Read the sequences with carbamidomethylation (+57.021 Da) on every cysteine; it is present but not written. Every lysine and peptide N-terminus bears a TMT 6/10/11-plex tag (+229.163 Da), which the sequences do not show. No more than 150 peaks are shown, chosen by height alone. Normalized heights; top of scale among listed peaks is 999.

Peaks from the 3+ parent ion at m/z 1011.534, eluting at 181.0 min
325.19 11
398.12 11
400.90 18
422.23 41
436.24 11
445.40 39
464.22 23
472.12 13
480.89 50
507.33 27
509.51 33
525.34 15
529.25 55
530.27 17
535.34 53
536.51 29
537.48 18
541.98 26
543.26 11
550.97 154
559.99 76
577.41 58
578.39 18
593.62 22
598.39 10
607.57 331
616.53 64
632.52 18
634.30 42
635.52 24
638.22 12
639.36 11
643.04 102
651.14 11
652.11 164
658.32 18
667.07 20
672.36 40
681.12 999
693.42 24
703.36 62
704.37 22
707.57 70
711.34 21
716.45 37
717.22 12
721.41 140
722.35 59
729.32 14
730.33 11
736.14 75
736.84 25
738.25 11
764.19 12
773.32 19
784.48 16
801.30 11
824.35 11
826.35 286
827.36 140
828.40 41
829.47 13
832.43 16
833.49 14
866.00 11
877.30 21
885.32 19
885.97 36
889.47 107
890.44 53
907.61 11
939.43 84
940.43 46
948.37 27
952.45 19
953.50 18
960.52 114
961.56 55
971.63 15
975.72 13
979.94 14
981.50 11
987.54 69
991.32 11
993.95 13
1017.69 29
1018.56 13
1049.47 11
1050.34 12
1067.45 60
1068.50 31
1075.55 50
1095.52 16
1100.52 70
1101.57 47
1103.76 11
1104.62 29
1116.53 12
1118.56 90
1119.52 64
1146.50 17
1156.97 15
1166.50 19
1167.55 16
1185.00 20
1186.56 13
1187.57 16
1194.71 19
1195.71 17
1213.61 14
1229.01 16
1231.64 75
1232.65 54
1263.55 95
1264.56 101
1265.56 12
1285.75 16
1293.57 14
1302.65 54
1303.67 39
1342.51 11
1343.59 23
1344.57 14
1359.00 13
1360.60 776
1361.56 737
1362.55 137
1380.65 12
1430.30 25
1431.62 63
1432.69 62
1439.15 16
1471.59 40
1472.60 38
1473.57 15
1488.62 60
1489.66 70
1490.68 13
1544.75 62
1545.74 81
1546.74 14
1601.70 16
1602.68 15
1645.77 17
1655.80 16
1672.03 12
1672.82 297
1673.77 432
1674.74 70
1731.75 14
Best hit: SFLGSPAAGTLAELQPPVQLPAEGCHR, firm
Formula: C131[13C]4H215N36[15N]O40S; Calculated monoisotopic mass: 3031.5752 Da; Matched intensity: 60%; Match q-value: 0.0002; Source protein: Calmodulin-regulated spectrin-associated protein 1 (CAMSAP1, Q5T5Y3); Position in protein: 371-397; Taxon: Homo sapiens; Neutral mass: 3031.580 Da; Order not shown by the fragments: S1-F2, P6-A7, G9-T10, P17-V18, P21-E23, G24-R27
Peak identities:
464.22 b(2)
529.25 y(4)
530.27 y(4) isotope
577.41 b(3)
578.39 b(3) isotope
634.30 b(4)
652.11 b(12)++
681.12 y(12)++
693.42 a(5)
703.36 b(5)-H2O
704.37 b(5)-H2O isotope
711.34 y(6)-H2O
716.45 b(13)++
721.41 b(5)
722.35 b(5) isotope
826.35 y(7)
827.36 y(7) isotope
889.47 b(7)
890.44 b(7) isotope
939.43 y(8)
940.43 y(8) isotope
960.52 b(8)
961.56 b(8) isotope
1067.45 y(9)
1068.50 y(9) isotope
1100.52 b(10)-H2O
1101.57 b(10)-H2O isotope
1118.56 b(10)
1119.52 b(10) isotope
1231.64 b(11)
1232.65 b(11) isotope
1263.55 y(11)
1302.65 b(12)
1303.67 b(12) isotope
1343.59 y(12)-NH3
1344.57 y(12)-NH3 isotope
1360.60 y(12)
1361.56 y(12) isotope
1431.62 b(13)
1432.69 b(13) isotope
1488.62 y(13)
1544.75 b(14)
1672.82 b(15)

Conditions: Sample organism: Homo sapiens. Sample details: run type: fraction series; strain: Jurkat; material: cells; health: T-cell acute lymphoblastic leukemia cell line; time: 4 hours; tmt channels: vehicle (DMSO) x3, ALV1 1 µM, ALV2 1 µM; fraction: 4. Proteolysis: trypsin. Instrument used: Orbitrap Fusion Lumos. Fragmentation used: CID. Expect fragment mass errors of up to 0.5 m/z.